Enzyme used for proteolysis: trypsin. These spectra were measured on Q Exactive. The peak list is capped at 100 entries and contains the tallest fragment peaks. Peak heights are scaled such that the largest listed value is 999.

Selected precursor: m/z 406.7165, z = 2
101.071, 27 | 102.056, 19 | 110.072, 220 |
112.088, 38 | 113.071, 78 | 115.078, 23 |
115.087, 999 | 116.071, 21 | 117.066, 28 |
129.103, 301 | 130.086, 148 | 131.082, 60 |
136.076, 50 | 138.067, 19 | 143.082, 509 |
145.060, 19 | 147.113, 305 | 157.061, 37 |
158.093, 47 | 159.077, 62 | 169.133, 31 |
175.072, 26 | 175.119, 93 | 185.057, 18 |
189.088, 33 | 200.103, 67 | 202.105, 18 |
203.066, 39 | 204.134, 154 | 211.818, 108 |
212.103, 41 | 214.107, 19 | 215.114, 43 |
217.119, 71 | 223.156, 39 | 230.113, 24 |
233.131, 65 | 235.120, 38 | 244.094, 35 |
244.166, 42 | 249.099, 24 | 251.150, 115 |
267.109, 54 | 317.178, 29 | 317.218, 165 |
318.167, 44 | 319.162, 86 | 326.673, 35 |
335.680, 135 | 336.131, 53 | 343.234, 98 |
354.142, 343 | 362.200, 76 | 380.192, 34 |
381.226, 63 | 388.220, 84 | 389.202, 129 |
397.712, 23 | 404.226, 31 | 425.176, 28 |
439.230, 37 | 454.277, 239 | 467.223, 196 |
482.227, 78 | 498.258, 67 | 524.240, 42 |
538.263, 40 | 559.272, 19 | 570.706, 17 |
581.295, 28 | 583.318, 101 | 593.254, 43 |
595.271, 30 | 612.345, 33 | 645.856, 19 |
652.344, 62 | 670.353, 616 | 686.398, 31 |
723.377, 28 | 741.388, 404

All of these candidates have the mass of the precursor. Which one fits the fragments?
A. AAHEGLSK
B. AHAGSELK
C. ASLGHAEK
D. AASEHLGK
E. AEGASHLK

Answer: D
Ion types: b and y; matched: 5 for A, 2 for B, 3 for C, 10 for D and 3 for E.

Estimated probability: 99%
Peak annotations: 102.06 = imm E; 110.07 = imm H; 115.09 = a2; 129.10 = y1-18; 130.09 = y1-17; 131.08 = AS-28 internal; 143.08 = b2; 147.11 = y1; 159.08 = AS internal; 204.13 = y2; 212.10 = b3-18; 223.16 = HL-28 internal; 230.11 = b3; 249.10 = EH-18 internal; 251.15 = HL internal; 267.11 = EH internal; 317.22 = y3; 326.67 = y6-18^2+; 335.68 = y6^2+; 336.13 = SEH-18 internal; 354.14 = SEH internal; 380.19 = EHL internal; 397.71 = p-18^2+; 425.18 = ASEH internal; 454.28 = y4; 467.22 = SEHL internal; 583.32 = y5; 652.34 = y6-18; 670.35 = y6; 723.38 = y7-18; 741.39 = y7